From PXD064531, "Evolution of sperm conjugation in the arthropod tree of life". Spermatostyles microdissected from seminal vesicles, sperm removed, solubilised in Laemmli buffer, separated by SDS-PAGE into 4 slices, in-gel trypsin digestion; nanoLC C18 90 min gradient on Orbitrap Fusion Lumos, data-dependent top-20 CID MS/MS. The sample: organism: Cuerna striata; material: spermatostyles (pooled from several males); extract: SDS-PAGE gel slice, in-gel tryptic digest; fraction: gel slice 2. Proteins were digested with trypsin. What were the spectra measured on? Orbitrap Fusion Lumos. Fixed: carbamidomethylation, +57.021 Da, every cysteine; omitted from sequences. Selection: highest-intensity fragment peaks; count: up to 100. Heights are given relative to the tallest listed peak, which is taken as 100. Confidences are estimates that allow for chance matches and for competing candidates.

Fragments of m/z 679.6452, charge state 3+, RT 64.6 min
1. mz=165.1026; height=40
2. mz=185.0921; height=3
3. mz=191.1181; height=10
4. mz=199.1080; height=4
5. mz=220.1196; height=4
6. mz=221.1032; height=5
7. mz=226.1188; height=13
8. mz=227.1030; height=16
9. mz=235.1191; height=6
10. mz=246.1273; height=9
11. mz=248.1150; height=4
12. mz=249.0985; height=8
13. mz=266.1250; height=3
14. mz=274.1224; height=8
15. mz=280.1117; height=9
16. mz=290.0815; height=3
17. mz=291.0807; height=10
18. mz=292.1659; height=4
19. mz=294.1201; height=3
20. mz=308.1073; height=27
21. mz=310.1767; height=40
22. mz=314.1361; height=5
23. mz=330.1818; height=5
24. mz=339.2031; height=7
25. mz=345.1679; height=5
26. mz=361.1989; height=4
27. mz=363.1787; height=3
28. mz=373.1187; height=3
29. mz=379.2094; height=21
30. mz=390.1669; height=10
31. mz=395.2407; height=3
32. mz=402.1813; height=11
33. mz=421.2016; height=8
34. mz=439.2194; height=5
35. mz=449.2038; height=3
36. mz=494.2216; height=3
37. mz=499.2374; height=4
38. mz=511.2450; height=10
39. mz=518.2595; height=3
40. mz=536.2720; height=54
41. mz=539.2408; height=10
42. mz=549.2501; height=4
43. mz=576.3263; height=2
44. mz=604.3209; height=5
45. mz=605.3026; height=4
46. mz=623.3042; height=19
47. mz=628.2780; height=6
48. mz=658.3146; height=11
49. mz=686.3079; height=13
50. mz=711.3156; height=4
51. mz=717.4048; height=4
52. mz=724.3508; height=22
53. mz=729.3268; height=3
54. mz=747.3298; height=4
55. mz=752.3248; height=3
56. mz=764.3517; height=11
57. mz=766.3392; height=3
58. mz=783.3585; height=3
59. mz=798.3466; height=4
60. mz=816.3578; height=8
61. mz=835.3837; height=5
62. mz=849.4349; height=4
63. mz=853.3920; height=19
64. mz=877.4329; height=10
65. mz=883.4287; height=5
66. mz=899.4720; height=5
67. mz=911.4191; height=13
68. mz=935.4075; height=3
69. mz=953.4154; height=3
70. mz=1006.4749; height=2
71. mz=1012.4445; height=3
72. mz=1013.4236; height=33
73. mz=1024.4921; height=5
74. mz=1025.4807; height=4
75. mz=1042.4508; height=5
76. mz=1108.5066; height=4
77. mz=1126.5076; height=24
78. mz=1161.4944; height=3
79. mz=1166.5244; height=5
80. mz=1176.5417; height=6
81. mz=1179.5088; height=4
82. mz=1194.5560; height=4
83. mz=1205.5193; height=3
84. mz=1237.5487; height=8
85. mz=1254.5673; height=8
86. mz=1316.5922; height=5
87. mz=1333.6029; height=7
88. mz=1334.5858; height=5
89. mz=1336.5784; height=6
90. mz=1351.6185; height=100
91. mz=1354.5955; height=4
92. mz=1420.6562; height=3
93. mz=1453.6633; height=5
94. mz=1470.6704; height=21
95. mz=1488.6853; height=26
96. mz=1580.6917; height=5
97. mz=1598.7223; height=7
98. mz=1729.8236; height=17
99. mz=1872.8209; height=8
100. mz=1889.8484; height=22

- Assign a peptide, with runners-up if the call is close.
  FCLQHPQLCETSPEYK (confidence 99%)

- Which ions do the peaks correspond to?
  y2 +YK = 310.1767, y3 +E = 439.2194, y4 +P = 536.2720, y5 +S = 623.3042, y6 +T = 724.3508, y7 +E = 853.3920, y8 +C = 1013.4236, y9 +L = 1126.5076, y10 +Q = 1254.5673, y11 +P = 1351.6185, y12 +H = 1488.6853, y14 +LQ = 1729.8236, y15 +C = 1889.8484, b2 +FC = 308.1073, b4 +LQ = 549.2501, b5 +H = 686.3079, b6 +P = 783.3585, b7 +Q = 911.4191, b13 = 1598.7223, y2-H2O = 292.1659, y4-H2O = 518.2595, y7-H2O = 835.3837, y9-H2O = 1108.5066, y10-NH3 = 1237.5487, y11-H2O = 1333.6029, y11-NH3 = 1334.5858, y12-H2O = 1470.6704, b6-NH3 = 766.3392, b9-H2O = 1166.5244, b13-H2O = 1580.6917, b15-H2O = 1872.8209, a2 = 280.1117, a5 = 658.3146, a7 = 883.4287, int SP = 185.0921, int PE-CO = 199.1080, int PQ = 226.1188, int PE = 227.1030, int HP = 235.1191, int CL-CO = 246.1273, int QH = 266.1250, int CL = 274.1224, int CE = 290.0815, int SPE = 314.1361, int PQL = 339.2031, int QHP = 363.1787, int LQH = 379.2094, int PEY = 390.1669, int CLQ = 402.1813, int PQLC = 499.2374, int CLQH = 539.2408, int PQLCE = 628.2780, int PQLCET = 729.3268

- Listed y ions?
  y2, y3, y4, y5, y6, y7, y8, y9, y10, y11, y12, y14 and y15.

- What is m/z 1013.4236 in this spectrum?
  m/z 1013.4236 is identified as y8, representing the last 8 residues (CETSPEYK), charge 1+.

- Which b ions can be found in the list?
  b2, b4, b5, b6, b7 and b13.